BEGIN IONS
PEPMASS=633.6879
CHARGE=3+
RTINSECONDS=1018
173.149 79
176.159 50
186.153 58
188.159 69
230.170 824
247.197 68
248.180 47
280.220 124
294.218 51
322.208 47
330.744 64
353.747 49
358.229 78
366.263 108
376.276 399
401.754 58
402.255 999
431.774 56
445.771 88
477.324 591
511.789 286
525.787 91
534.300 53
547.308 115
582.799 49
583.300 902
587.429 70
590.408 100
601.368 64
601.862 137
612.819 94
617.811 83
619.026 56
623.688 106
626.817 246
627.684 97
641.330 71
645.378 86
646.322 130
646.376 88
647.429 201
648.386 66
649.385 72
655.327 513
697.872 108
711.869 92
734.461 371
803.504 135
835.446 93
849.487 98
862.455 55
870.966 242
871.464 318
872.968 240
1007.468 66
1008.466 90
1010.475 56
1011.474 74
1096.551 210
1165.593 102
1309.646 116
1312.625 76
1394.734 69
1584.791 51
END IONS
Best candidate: (+229.16)-K(+229.16)TDSC(+57.02)DSGITK(+229.16)
P(correct): 0.99
Mods: a TMT 6/10/11-plex tag on the N-terminus, a TMT 6/10/11-plex tag on K1, carbamidomethylation on C5 and a TMT 6/10/11-plex tag on K11; Elemental formula: C71[13C]12H142N17[15N]3O27S; Theoretical neutral mass: 1898.0388 Da; Matched intensity: 64%; Bonds covered: 9 of 10; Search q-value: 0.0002; Residues whose order the peaks leave open: T2-D3
Explained peaks:
376.276 y1
477.324 y2
590.408 y3
647.429 y4
734.461 y5
849.487 y6
1096.551 y8
1312.625 y10
587.429 b1
294.218 b1++
803.504 b3
402.255 b3++
445.771 b4++
525.787 b5++
1165.593 b6
583.300 b6++
626.817 b7++
1309.646 b8
655.327 b8++
711.869 b9++
617.811 b7-H2O++
646.322 b8-H2O++
627.684 precursor-H2O+++
230.170 intact tag

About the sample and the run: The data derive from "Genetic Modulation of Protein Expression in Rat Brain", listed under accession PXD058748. Sample organism: Rattus norvegicus. Experimental condition: material: whole brain. The digestion used trypsin. Acquisition details: instrument Orbitrap Fusion, fragmentation HCD.